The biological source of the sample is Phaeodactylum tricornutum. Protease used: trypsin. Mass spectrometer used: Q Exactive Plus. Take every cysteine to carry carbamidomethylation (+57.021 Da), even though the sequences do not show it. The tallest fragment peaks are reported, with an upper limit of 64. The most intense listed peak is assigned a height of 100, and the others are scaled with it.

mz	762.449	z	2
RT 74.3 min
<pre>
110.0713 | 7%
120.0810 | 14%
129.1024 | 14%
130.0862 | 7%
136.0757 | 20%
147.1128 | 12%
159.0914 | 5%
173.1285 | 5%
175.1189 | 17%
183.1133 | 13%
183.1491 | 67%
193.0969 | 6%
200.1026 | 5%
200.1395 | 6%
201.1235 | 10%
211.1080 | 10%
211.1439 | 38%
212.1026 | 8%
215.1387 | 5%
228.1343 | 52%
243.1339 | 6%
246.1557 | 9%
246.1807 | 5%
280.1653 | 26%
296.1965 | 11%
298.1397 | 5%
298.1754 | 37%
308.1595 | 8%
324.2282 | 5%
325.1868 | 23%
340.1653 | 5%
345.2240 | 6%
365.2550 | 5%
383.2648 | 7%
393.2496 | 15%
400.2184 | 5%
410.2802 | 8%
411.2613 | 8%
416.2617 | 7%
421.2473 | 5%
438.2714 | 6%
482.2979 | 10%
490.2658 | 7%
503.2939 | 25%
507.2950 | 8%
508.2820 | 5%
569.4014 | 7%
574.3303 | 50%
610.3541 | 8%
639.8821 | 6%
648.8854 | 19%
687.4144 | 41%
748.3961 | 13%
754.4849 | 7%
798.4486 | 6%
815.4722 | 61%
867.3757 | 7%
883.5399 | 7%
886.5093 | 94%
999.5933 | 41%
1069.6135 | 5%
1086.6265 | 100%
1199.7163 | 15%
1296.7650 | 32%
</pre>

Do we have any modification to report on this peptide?
No, nothing to report.

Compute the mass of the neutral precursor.
Mass (neutral) 1522.883 Da, computed as (m/z − 1.00728) × 2.

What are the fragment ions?
175.1189: y1 +R; 246.1557: y2 +A; 345.2240: y3 +V; 416.2617: y4 +A; 503.2939: y5 +S; 574.3303: y6 +A; 687.4144: y7 +I; 815.4722: y8 +Q; 886.5093: y9 +A; 999.5933: y10 +L; 1086.6265: y11 +S; 1199.7163: y12 +L; 1296.7650: y13 +P; 648.8854: y13++; 228.1343: b2 +LN; 325.1868: b3 +P; 438.2714: b4 +L; 798.4486: y8-NH3; 639.8821: y13-H2O++; 211.1080: b2-NH3; 308.1595: b3-NH3; 421.2473: b4-NH3; 507.2950: b5-H2O; 200.1395: a2; 173.1285: LS-CO internal; 183.1133: LS-H2O internal; 183.1491: PL-CO internal; 200.1026: AQ internal; 201.1235: LS internal; 211.1439: PL internal; 212.1026: NP internal; 280.1653: PLS-H2O internal; 298.1754: PLS internal; 400.2184: SLAQ internal; 411.2613: PLSL internal; 482.2979: PLSLA internal; 610.3541: PLSLAQ internal

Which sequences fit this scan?
LNPLSLAQIASAVAR
Confidence: high

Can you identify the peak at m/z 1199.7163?
The ion observed at m/z 1199.7163 is y12. It represents the last 12 residues (LSLAQIASAVAR), charge 1+.

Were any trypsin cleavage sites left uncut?
None were missed.

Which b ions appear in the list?
b2, b3 and b4.

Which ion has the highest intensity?
The peak at m/z 1086.6265 comes from y11, that is, the last 11 residues (SLAQIASAVAR), charge 1+.